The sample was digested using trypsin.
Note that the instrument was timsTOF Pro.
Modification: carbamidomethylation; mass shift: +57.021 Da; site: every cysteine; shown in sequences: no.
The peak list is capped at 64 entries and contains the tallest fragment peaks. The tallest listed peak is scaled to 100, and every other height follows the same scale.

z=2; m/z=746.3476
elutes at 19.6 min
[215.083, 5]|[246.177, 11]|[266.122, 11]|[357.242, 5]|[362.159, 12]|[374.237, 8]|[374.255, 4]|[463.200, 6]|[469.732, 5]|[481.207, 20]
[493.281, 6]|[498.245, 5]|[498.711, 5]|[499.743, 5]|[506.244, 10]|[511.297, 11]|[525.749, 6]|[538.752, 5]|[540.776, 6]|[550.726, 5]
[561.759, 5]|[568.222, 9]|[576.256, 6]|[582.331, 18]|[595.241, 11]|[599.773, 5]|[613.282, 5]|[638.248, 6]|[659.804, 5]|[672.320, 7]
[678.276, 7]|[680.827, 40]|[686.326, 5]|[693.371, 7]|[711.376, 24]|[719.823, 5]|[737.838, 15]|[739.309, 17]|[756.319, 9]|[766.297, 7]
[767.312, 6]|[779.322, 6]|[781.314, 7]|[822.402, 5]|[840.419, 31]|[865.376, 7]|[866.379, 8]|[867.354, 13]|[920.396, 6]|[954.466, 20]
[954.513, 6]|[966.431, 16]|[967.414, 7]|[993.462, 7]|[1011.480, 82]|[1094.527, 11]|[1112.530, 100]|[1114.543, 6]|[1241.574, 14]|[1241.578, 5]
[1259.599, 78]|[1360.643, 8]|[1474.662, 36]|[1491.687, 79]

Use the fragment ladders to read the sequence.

Precursor m/z 746.3476, charge 2+, neutral mass 1490.681 Da.

y ions in order from the C-terminus, measured from water plus a proton (19.018):
y2 246.177: +227.159 = a gap consistent with K + V
y3 374.237: +128.060 = Q
y4 511.297: +137.060 = H
y5 582.331: +71.034 = A
y6 711.376: +129.045 = E
y7 840.419: +129.043 = E
y8 954.466: +114.047 = N
y9 1011.480: +57.014 = G
y10 1112.530: +101.050 = T
y11 1259.599: +147.069 = F
y12 1360.643: +101.044 = T
Last y -> MH+ (whole peptide): 131.04 = M

b series read N-terminus first; origin at a proton (1.007):
b(n) 481.207: +480.200 = a gap that this step does not resolve
b(n) 781.314: +300.107 = a gap consistent with H + Y, or N + W

Result: MTFTGNEEAHQ{227.159}, incomplete where a mass is shown.

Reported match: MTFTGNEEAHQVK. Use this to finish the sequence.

Gap 227.159 -> VK (227.163)
The whole peptide comes to 1490.682 Da, against 1490.681 measured.

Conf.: confident
Peak labels:
* 215.083 = b2-18
* 246.177 = y2
* 266.122 = int HQ
* 374.237 = y3
* 463.200 = b4-18
* 481.207 = b4
* 506.244 = y9^2
* 511.297 = y4
* 550.726 = b10-18^2
* 582.331 = y5
* 672.320 = y12-17^2
* 680.827 = y12^2
* 693.371 = y6-18
* 711.376 = y6
* 737.838 = prec-17^2
* 781.314 = b7
* 822.402 = y7-18
* 840.419 = y7
* 954.466 = y8
* 993.462 = y9-18
* 1011.480 = y9
* 1094.527 = y10-18
* 1112.530 = y10
* 1241.578 = y11-18
* 1259.599 = y11
* 1360.643 = y12
* 1491.687 = prec